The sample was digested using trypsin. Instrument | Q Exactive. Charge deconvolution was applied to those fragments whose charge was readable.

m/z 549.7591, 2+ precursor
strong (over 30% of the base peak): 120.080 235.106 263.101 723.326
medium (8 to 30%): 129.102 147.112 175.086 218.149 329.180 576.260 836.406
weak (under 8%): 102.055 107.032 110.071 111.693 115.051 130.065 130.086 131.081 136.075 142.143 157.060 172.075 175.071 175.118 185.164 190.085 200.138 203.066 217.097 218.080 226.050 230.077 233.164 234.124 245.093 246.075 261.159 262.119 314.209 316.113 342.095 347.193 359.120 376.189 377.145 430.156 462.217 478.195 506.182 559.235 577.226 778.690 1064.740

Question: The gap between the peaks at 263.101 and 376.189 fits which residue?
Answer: gap=113.088; residue=leucine or isoleucine (L/I); residue mass=113.084

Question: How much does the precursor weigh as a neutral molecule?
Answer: Take the m/z, subtract 1.00728, multiply what remains by 2, and you get 1097.504 Da.

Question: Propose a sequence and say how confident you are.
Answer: DFIFNDEAK (0.99)

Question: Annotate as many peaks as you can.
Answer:
147.112  y1
218.149  y2
347.193  y3
462.217  y4
576.260  y5
723.326  y6
836.406  y7
263.101  b2
376.189  b3
129.102  y1-H2O
130.086  y1-NH3
200.138  y2-H2O
329.180  y3-H2O
559.235  y5-NH3
245.093  b2-H2O
235.106  a2
230.077  internal-ND
233.164  internal-FI-CO
234.124  internal-FN-CO
261.159  internal-FI
262.119  internal-FN
316.113  internal-DEA
359.120  internal-NDE
377.145  internal-FND
430.156  internal-NDEA
506.182  internal-FNDE
102.055  imm E
120.080  imm F

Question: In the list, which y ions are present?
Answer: y1, y2, y3, y4, y5, y6 and y7.

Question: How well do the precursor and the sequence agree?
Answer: Calculated m/z: 549.7587; error: +0.6 ppm.